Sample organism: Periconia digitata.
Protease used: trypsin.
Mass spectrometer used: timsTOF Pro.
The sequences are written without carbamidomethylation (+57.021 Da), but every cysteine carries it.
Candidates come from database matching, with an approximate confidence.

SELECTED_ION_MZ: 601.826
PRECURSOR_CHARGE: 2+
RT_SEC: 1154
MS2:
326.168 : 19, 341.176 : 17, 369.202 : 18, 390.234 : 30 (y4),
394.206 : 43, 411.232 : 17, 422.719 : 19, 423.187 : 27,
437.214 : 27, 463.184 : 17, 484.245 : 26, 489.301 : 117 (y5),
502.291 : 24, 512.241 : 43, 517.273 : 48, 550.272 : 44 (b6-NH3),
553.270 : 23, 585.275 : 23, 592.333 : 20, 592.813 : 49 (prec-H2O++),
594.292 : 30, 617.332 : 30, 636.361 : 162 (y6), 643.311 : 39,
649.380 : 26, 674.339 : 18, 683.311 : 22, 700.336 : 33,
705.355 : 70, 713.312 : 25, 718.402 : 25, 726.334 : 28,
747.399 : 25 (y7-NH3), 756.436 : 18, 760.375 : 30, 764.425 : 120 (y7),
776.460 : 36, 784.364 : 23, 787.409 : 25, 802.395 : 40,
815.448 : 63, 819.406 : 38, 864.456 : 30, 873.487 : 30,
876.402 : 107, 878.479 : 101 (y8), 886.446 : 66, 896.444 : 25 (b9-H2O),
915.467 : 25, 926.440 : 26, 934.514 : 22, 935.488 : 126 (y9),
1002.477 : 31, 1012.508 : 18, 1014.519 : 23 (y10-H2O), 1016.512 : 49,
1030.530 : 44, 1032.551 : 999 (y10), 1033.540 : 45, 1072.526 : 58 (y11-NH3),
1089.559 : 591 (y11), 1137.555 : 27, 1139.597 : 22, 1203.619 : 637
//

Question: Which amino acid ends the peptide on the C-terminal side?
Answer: K = lysine.

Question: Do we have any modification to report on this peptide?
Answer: None to report.

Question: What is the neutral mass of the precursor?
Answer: Multiplying (m/z − 1.00728) by 2 gives a neutral mass of 1201.637 Da.

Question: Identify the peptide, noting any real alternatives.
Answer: LGPGNQFVTAAK (prob. 0.99)

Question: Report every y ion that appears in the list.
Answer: y4, y5, y6, y7, y8, y9, y10 and y11.

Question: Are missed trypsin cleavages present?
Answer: No.